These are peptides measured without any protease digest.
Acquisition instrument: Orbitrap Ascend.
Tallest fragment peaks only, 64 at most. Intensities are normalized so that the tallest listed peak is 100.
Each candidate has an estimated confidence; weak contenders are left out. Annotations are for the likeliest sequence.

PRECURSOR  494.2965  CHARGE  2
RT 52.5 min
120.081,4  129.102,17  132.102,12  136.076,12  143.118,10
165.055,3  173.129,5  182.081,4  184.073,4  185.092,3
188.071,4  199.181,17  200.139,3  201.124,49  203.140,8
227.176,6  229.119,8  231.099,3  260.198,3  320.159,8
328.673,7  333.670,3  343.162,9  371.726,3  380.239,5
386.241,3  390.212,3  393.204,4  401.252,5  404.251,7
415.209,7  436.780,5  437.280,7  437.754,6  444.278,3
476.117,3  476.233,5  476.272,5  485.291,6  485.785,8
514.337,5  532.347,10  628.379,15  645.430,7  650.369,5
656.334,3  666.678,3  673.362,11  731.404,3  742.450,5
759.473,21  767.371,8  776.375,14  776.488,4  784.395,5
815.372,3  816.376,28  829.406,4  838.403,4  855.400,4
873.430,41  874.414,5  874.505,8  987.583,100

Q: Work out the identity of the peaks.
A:
* 132.102 = y1 +L
* 260.198 = y2 +K
* 404.251 = y4 +GS
* 532.347 = y5 +K
* 645.430 = y6 +L
* 759.473 = y7 +N
* 380.239 = y7++
* 436.780 = y8++ +L
* 229.119 = b2 +DL
* 343.162 = b3 +N
* 386.241 = y4-H2O
* 514.337 = y5-H2O
* 742.450 = y7-NH3
* 371.726 = y7-NH3++
* 201.124 = a2
* 485.291 = precursor-H2O++
* 485.785 = precursor-NH3++
* 987.583 = precursor
* 401.252 = internal KGSK

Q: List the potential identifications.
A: DLNLKGSKL, probability 99%

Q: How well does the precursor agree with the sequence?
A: The m/z calculates to 494.2953, so the error is +2.4 ppm.

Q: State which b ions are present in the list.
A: b2 and b3.